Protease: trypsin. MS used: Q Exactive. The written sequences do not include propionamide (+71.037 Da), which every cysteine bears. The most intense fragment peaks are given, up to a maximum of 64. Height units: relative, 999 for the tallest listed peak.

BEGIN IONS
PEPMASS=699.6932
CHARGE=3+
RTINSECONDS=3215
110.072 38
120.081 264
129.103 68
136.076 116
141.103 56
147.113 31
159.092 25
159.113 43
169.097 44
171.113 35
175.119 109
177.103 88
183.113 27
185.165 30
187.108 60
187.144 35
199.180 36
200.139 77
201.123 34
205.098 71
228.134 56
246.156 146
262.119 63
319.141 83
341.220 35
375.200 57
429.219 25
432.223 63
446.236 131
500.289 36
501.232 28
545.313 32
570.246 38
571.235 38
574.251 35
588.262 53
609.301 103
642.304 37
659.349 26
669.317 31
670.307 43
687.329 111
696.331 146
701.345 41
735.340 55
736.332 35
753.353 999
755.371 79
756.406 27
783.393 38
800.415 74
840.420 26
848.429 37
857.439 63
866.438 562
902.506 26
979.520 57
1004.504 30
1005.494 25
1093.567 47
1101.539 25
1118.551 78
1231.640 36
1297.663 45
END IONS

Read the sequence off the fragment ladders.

The precursor is at m/z 699.6932, its charge is 3+, and its neutral mass is 2096.058 Da.

y series, read from the C-terminus, beginning at water plus a proton (19.018):
y1 175.119: +156.101 = R
y2 246.156: +71.037 = A
y3 375.200: +129.044 = E
y4 446.236: +71.036 = A
y5 609.301: +163.065 = Y
y6 696.331: +87.030 = S
y7 753.353: +57.022 = G
y8 866.438: +113.085 = L/I
y9 979.520: +113.082 = L/I
y10 1093.567: +114.047 = N
y12 1297.663: +204.096 = a mass that would fit F + G
The gap from the last y ion to the whole peptide (MH+) is 799.40, which corresponds to unidentified residues

The b-ion series, read from the N-terminus, with a start of 1.007 (one proton):
b2 187.108: +186.101 = a mass that would fit S + V
b? 574.251: +387.143 = unidentified residues
b? 687.329: +113.078 = L/I
b? 800.415: +113.086 = L/I
b? 857.439: +57.024 = G
b? 1004.504: +147.065 = F
b? 1118.551: +114.047 = N
b? 1231.640: +113.089 = L/I

Combined: [gap 186.101][gap 387.143]LLGFNLLGSYAEAR. These steps give only the mass of each gap. L is written for L/I.

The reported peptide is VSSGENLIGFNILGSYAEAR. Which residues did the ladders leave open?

186.101 Da is VS, whose residues add up to 186.100.
387.143 Da is SGEN, whose residues add up to 387.139.
Whole peptide: calculated 2096.054 Da, measured 2096.058.

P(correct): 0.99
Marked peaks: y7+ = 753.35; y8+ = 866.44; imm F = 120.08; y2+ = 246.16; y6+ = 696.33; y4+ = 446.24; imm Y = 136.08; b7+ = 687.33; y1+ = 175.12; y5+ = 609.30; int. GF-CO = 177.10; int. GFN = 319.14; b11+ = 1118.55; int. NL-CO = 200.14; b8+ = 800.42; int. GF = 205.10; int. IGFN = 432.22; int. FN = 262.12; b9+ = 857.44; b2+ = 187.11; y9+ = 979.52; y3+ = 375.20; int. NL = 228.13; y7-H2O+ = 735.34; y10+ = 1093.57; y12+ = 1297.66; b2-H2O+ = 169.10; b7-NH3+ = 670.31; a2+ = 159.11; b8-NH3+ = 783.39; y8-H2O+ = 848.43; b12+ = 1231.64; b6+ = 574.25; y7-NH3+ = 736.33; int. IG = 171.11; int. NLI = 341.22; b7-H2O+ = 669.32; b10+ = 1004.50